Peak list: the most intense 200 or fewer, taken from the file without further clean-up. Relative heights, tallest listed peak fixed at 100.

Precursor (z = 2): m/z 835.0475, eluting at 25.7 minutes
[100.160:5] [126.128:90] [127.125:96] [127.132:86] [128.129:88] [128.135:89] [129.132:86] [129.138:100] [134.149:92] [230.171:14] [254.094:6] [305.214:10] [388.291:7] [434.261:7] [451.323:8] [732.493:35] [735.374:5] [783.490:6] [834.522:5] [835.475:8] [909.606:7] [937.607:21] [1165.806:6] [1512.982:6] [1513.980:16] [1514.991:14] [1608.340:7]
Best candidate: (tmtpro)-EAK(tmtpro)PALK(tmtpro)
Match probability: 85%
Elemental formula: C58[13C]21H136N12[15N]6O19
Calculated monoisotopic mass: 1668.0756 Da
Intensity explained: 89%
Protein: Band 4.1-like protein 2 (Epb41l2, O70318)
Location: 145-151
Species: Mus musculus
Neutral mass: 1668.080 Da
Interpreted peaks:
  129.138 tag reporter
  127.125 tag reporter
  134.149 tag reporter
  126.128 tag reporter
  128.135 tag reporter
  128.129 tag reporter
  129.132 tag reporter
  127.132 tag reporter
  732.493 y4
  937.607 b3
  305.214 whole tag
  451.323 y1
  909.606 a3
  434.261 b1

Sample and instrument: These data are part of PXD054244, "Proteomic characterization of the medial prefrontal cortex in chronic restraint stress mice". The analysed material came from Mus musculus. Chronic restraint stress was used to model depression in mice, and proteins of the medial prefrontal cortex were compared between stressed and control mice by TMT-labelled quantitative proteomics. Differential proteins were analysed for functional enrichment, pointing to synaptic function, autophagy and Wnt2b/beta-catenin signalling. Recorded for this sample: material: medial prefrontal cortex. Proteins were digested with trypsin. The peptides were measured on Orbitrap Fusion Lumos.